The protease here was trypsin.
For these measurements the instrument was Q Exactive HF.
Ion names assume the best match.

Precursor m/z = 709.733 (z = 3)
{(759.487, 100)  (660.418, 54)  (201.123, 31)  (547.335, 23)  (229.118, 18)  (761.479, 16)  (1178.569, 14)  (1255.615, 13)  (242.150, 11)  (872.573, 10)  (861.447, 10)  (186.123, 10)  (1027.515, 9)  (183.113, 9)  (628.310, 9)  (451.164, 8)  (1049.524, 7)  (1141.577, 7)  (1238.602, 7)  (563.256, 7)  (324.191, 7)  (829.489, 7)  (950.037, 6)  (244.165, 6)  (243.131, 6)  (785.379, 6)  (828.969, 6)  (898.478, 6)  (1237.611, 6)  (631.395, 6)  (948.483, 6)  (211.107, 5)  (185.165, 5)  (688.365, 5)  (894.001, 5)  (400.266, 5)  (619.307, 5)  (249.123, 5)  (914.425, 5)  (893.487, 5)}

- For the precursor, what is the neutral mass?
  The neutral mass is 2126.177 Da, from (m/z − 1.00728) × 3.

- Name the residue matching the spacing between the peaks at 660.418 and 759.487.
  It works out to 99.069, which fits valine (V) (residue mass 99.068).

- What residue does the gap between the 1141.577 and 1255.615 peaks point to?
  Observed 114.038, residue mass 114.043, matched to asparagine (N).

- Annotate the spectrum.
  y_2 +PK	244.165
y_3 +R	400.266
y_4 +F	547.335
y_5 +I	660.418
y_6 +V	759.487
y_7 +I	872.573
y_14²⁺	828.969
y_15²⁺ +E	893.487
y_16²⁺ +L	950.037
b_2 +EV	229.118
b_8	898.478
b_10 +EN	1141.577
b_11 +N	1255.615
b_11²⁺	628.310
b_2-H2O	211.107
b_3-H2O	324.191
b_11-H2O	1237.611
b_11-H2O²⁺	619.307
a_2	201.123
int(LE)	243.131

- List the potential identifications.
  EVLEKEGLENNIVIFRPK (almost certain, 99%)

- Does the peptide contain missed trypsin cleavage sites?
  Yes, 1: after K5.

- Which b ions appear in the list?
  b2, b8, b10 and b11.

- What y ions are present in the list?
  y2, y3, y4, y5, y6, y7, y14, y15 and y16.